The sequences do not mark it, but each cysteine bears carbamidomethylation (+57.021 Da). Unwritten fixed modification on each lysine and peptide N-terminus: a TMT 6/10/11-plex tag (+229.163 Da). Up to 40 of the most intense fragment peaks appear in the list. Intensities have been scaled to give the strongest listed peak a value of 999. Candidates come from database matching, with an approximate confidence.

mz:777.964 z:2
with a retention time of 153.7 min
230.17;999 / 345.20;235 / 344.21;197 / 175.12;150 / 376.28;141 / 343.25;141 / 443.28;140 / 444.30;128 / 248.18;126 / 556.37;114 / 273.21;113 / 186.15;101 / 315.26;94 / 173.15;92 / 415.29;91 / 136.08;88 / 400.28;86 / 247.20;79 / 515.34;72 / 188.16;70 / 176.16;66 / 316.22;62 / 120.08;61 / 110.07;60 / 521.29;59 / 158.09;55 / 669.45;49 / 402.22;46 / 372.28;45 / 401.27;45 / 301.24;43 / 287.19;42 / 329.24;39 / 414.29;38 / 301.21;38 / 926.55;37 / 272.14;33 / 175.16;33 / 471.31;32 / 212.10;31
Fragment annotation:
  158.09 y1-NH3
  175.12 y1
  230.17 tag ion
  272.14 y2-NH3
  316.22 a1
  344.21 b1
  415.29 a2
  443.28 b2
  556.37 b3
  669.45 b4
  926.55 b6
What it could be: {"NVLLEQVGIANR": 0.99}
Modifications: only the fixed ones
Calculated monoisotopic mass: 1553.9092 Da
Explained intensity: 46%
Cleavages seen: 6 of 11
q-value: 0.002

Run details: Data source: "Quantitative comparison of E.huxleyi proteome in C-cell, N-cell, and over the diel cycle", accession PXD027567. The sample analysed here came from Emiliania huxleyi. The proteins had been digested by trypsin. MS/MS on Q Exactive HF, fragmentation by HCD.